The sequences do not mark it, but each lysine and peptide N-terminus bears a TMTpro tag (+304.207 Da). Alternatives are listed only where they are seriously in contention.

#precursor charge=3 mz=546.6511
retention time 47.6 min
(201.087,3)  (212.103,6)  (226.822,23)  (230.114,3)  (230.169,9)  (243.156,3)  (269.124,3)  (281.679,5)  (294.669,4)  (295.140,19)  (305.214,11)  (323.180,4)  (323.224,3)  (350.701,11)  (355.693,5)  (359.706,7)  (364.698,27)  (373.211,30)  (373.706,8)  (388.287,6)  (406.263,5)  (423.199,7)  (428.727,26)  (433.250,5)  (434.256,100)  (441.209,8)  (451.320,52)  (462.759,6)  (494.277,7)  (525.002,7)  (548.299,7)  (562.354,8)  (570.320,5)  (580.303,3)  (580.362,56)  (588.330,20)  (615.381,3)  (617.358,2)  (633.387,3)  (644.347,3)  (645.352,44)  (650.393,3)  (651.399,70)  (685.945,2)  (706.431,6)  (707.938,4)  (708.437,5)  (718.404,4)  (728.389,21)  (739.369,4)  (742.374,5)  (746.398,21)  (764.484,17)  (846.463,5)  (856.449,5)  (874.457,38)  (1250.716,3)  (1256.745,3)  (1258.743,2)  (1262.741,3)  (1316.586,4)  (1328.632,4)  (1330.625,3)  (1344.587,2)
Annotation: int. AE at 201.087 | int. PGG at 212.103 | int. TQ at 230.114 | y2-H2O++ at 281.679 | intact tag at 305.214 | a1 at 406.263 | b1 at 434.256 | int. PGGTQ at 441.209 | y1 at 451.320 | y2-H2O at 562.354 | b3-H2O at 570.320 | y2 at 580.362 | b3 at 588.330 | a4 at 617.358 | y3-H2O at 633.387 | b4 at 645.352 | y3 at 651.399 | a5 at 718.404 | b5-H2O at 728.389 | b5 at 746.398 | y4 at 764.484 | a6 at 846.463 | b6-H2O at 856.449 | b6 at 874.457
Best hit: EPGGTQLAEK (0.99)
PTMs: only the fixed ones; Calculated monoisotopic mass: 1636.9281 Da; Precursor error: +2.0 ppm; Share of listed intensity explained: 64%; Backbone bonds with an ion: 8 of 9; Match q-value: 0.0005; Precursor neutral mass: 1636.931 Da; Order not shown by the fragments: P2-G3

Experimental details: Proteins were digested with trypsin. Source instrument: Orbitrap Fusion Lumos.